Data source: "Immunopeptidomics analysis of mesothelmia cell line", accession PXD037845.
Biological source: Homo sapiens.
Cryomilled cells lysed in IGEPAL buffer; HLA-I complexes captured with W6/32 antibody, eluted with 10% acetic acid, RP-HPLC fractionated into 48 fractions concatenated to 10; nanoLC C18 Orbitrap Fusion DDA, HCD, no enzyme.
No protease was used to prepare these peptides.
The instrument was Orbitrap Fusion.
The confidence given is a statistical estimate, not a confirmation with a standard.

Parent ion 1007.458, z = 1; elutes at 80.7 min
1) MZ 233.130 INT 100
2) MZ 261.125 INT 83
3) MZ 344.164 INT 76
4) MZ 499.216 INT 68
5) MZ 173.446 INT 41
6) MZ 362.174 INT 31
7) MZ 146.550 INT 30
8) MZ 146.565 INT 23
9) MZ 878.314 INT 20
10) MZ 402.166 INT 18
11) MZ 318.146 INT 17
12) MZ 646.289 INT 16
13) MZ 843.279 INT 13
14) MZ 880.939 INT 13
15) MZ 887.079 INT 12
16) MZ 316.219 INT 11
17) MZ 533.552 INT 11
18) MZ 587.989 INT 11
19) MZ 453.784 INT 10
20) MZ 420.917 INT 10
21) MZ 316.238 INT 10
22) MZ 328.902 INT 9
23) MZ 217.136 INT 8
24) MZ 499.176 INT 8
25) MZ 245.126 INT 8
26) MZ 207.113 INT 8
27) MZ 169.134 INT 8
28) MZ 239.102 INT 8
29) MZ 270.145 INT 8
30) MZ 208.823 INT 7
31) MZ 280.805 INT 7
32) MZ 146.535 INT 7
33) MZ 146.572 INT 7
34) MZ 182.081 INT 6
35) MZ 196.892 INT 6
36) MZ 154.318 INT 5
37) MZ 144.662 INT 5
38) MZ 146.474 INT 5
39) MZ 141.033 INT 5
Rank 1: M[Oxidation]ITFPYGY [99%]
Formula: C49H66N8O13S
Backbone bonds with an ion: 6 of 7
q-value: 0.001
Measured neutral mass: 1006.451 Da
Order not shown by the fragments: M1-I2
Fragment annotation:
182.081 → y1
217.136 → int(FP-CO)
233.130 → a2
239.102 → y2
245.126 → int(FP)
261.125 → b2
318.146 → int(PYG)
362.174 → b3
402.166 → y3
499.216 → y4
646.289 → y5